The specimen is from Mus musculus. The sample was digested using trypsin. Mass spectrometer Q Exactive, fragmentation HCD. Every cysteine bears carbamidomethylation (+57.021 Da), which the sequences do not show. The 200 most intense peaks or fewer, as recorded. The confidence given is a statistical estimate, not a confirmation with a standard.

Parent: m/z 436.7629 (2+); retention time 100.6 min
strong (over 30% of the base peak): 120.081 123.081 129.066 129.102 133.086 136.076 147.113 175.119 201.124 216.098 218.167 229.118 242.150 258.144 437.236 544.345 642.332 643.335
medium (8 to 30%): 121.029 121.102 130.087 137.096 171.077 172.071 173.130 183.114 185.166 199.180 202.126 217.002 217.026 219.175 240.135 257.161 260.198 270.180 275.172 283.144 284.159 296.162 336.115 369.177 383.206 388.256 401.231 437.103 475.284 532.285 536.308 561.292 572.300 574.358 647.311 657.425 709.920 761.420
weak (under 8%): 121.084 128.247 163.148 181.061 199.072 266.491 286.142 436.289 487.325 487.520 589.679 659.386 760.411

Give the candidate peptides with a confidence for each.
TNLGVIQK [confident]

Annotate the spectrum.
216.098,b(2)
258.144,y(2)-NH3
129.102,y(1)-H2O
544.345,y(5)
147.113,y(1)
388.256,y(3)
130.087,y(1)-NH3
657.425,y(6)
275.172,y(2)
270.180,internal-LGV
257.161,y(2)-H2O
369.177,b(4)-NH3
487.325,y(4)
199.072,b(2)-NH3

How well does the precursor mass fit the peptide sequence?
Compared with the calculated m/z (436.7636), the error amounts to -1.7 ppm.

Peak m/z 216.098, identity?
The identity of the m/z 216.098 peak is b(2): the first 2 residues (TN), charge 1+.

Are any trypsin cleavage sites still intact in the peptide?
The peptide contains none.